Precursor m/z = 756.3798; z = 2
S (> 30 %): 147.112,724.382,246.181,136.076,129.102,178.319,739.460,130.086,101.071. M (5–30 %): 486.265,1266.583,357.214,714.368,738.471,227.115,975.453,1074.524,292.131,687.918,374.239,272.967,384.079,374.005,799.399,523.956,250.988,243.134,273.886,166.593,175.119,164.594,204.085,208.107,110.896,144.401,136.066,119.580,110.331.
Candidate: SRLEVENM[+15.9949]YQVK [confident, 99%]
Mods: oxidation on M8; Intensity explained: 66%; Cleavages seen: 5 of 11
Assignments: 101.071 (immonium Q); 129.102 (y1-H2O+); 130.086 (y1-NH3+); 136.076 (immonium Y); 147.112 (y1+); 227.115 (b2-NH3+); 243.134 (internal LE); 246.181 (y2+); 292.131 (internal YQ); 357.214 (y3-NH3+); 374.239 (y3+); 486.265 (b4+); 724.382 (precursor-CH4SO++); 975.453 (b8+); 1074.524 (b9-CH4SO+); 1266.583 (b10+)

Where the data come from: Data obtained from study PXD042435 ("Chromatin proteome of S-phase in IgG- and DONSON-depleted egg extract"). This one is from Xenopus laevis. The protein sample was treated with trypsin for digestion. Note that the instrument was Orbitrap Fusion Lumos.